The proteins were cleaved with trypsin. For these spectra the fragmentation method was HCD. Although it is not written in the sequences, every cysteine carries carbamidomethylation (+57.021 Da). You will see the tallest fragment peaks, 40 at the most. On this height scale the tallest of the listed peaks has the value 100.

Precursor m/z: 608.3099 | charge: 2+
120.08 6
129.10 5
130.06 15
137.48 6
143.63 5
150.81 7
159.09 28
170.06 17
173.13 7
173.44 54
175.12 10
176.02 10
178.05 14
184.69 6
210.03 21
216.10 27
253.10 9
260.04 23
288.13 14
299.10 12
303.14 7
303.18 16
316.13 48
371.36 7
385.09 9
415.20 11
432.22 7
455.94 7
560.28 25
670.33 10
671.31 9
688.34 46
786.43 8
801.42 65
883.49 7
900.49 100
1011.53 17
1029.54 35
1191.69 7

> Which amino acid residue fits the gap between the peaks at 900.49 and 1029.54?
A difference of 129.05 is observed; it matches glutamate (E), residue mass 129.04.

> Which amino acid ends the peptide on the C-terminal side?
Arginine, symbol R.

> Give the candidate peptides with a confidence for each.
#1 WEVLQQEQR (confidence 0.99)

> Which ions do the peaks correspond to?
159.09 immonium W, 175.12 y(1), 288.13 a(2), 303.18 y(2), 316.13 b(2), 415.20 b(3), 432.22 y(3), 560.28 y(4), 670.33 y(5)-H2O, 671.31 y(5)-NH3, 688.34 y(5), 801.42 y(6), 900.49 y(7), 1011.53 y(8)-H2O, 1029.54 y(8)

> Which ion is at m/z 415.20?
The signal at m/z 415.20 corresponds to b(3), namely the first 3 residues (WEV), charge 1+.

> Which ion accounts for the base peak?
m/z 900.49: y(7), the last 7 residues (VLQQEQR), charge 1+.